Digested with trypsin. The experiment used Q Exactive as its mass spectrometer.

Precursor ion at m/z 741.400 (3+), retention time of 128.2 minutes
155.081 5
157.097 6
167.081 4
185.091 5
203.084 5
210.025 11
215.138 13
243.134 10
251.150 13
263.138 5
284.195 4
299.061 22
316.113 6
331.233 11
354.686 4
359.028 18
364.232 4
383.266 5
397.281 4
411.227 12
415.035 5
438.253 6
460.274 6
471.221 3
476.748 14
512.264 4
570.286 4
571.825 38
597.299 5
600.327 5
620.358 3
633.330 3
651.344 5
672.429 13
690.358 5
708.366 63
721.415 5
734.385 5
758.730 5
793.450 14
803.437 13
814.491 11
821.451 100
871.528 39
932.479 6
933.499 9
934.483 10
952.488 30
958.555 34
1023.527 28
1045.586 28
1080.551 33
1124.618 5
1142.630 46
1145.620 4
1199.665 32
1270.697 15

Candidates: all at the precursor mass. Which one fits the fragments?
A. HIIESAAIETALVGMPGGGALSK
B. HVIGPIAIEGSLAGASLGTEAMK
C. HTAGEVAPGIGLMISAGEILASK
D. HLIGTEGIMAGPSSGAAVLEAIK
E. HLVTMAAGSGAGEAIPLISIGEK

Choice D (HLIGTEGIMAGPSSGAAVLEAIK). Match counts for b and y ions: 3 for A, 0 for B, 1 for C, 24 for D and 1 for E.

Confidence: high, 99%
Matched peaks:
y3: 331.233
y4: 460.274
y6: 672.429
y8: 814.491
y9: 871.528
y10: 958.555
y11: 1045.586
y12: 1142.630
y12^2+: 571.825
y13: 1199.665
y13^2+: 600.327
y14: 1270.697
b2: 251.150
b3: 364.232
b6: 651.344
b7: 708.366
b7^2+: 354.686
b8: 821.451
b8^2+: 411.227
b9: 952.488
b9^2+: 476.748
b10: 1023.527
b10^2+: 512.264
b11: 1080.551
y12-18: 1124.618
b6-18: 633.330
b7-18: 690.358
b8-18: 803.437
b9-18: 934.483
a8: 793.450
int GP: 155.081
int PS-28: 157.097
int PS-18: 167.081
int PS: 185.091
int MA: 203.084
int LE-28: 215.138
int LE: 243.134
int LIG: 284.195
int PSSGAA: 471.221